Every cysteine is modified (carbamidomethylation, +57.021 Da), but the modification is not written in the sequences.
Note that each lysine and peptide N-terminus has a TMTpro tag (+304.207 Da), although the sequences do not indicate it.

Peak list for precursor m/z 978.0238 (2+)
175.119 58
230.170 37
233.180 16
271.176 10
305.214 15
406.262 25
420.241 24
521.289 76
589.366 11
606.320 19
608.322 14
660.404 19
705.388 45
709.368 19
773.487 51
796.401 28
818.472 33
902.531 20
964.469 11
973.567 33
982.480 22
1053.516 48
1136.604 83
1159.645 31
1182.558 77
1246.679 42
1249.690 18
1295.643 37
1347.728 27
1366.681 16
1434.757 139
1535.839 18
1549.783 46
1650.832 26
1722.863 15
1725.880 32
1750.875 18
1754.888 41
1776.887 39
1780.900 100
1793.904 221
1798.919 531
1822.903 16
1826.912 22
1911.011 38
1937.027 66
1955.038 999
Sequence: TDSTSWAELATTVIR [confident]
Modifications: only the fixed ones
Error: -0.1 ppm
Matched intensity: 56%
Cleavages seen: 11 of 14
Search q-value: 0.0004
Protein match: Titin (TTN, A0A9F5I8Y1)
Residues: 20495-20509
Order taken from the database: T11-I14
Matched peaks: 175.119 y1, 589.366 y5, 660.404 y6, 773.487 y7, 902.531 y8, 973.567 y9, 1159.645 y10, 1246.679 y11, 1347.728 y12, 1434.757 y13, 1549.783 y14, 406.262 b1, 521.289 b2, 608.322 b3, 709.368 b4, 796.401 b5, 982.480 b6, 1053.516 b7, 1182.558 b8, 1295.643 b9, 1366.681 b10, 271.176 y2-NH3, 964.469 b6-H2O, 1955.038 precursor, 305.214 cleaved tag

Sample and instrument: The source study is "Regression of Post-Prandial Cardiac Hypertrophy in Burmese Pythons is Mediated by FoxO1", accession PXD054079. This one is from Python bivittatus. Recorded for this sample: material: heart ventricle tissue; mixed: pooled feeding timepoints (TMT multiplex). Proteolysis: trypsin. Instrument | Q Exactive HF-X. These are deconvoluted peaks, so an ion of higher charge, the precursor included, can appear at its 1+ m/z.